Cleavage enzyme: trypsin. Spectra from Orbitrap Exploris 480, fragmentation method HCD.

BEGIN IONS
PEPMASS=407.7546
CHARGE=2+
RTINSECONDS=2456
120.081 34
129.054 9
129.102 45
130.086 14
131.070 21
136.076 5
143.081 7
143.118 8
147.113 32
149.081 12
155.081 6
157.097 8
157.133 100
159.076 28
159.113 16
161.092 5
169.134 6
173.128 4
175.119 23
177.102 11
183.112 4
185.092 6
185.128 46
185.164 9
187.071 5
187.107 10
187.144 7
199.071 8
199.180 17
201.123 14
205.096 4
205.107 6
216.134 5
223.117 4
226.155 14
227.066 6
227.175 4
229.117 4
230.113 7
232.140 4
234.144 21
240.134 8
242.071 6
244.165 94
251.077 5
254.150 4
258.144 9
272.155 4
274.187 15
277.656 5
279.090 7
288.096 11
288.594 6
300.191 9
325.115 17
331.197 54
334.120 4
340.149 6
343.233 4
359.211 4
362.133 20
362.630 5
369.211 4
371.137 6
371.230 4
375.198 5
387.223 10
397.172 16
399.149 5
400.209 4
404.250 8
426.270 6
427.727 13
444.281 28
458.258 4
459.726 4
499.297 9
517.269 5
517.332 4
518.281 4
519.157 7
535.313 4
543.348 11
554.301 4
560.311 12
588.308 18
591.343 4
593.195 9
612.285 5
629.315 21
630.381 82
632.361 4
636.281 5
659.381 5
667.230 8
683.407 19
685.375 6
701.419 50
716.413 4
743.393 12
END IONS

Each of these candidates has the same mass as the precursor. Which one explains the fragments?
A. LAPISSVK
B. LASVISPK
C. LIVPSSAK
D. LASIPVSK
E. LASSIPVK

Choice B, LASVISPK. Ion matches (b and y): 4 for A, 9 for B, 3 for C, 7 for D and 7 for E.

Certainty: very high
What each peak is: 157.133 -> a_2, 244.165 -> y_2, 630.381 -> y_6, 331.197 -> y_3, 701.419 -> y_7, 185.128 -> b_2, 129.102 -> y_1-H2O, 147.113 -> y_1, 159.076 -> internal AS, 444.281 -> y_4, 683.407 -> y_7-H2O, 159.113 -> internal SV-CO, 226.155 -> y_2-H2O, 130.086 -> y_1-NH3, 201.123 -> internal IS, 543.348 -> y_5, 187.107 -> internal SV, 387.223 -> internal SVIS, 300.191 -> internal SVI, 258.144 -> internal ASV, 157.097 -> internal SP-CO, 240.134 -> internal ASV-H2O, 185.092 -> internal SP, 426.270 -> y_4-H2O, 254.150 -> b_3-H2O, 371.230 -> b_4, 173.128 -> internal IS-CO, 183.112 -> internal IS-H2O, 343.233 -> a_4